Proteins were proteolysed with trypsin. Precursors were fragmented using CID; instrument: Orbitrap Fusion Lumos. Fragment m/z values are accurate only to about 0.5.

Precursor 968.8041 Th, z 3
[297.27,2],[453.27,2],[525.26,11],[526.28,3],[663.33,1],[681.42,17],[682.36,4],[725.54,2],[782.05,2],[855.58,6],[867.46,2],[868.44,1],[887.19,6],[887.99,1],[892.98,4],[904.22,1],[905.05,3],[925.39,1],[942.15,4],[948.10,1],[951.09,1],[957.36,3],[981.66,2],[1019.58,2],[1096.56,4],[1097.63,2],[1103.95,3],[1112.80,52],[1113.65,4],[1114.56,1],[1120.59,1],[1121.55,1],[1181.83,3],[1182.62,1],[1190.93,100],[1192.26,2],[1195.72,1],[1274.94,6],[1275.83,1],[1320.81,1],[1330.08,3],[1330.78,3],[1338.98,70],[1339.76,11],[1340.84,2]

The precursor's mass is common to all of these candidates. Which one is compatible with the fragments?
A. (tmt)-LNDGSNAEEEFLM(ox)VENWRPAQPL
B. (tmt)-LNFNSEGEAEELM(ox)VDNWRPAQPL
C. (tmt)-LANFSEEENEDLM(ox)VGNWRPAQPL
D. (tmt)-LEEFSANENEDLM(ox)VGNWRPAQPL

Answer B: (tmt)-LNFNSEGEAEELM(ox)VDNWRPAQPL. Totals of matched b and y ions: 7 for A, 13 for B, 7 for C and 7 for D.

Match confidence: 0.99
Fragment assignments: 525.26 y5; 681.42 y6; 867.46 y7; 1096.56 y9; 892.98 y15²⁺; 957.36 y16²⁺; 782.05 b12²⁺; 855.58 b13²⁺; 905.05 b14²⁺; 1112.80 b17²⁺; 1190.93 b18²⁺; 1274.94 b20²⁺; 1338.98 b21²⁺; 526.28 y5 isotope; 682.36 y6 isotope; 868.44 y7 isotope; 1097.63 y9 isotope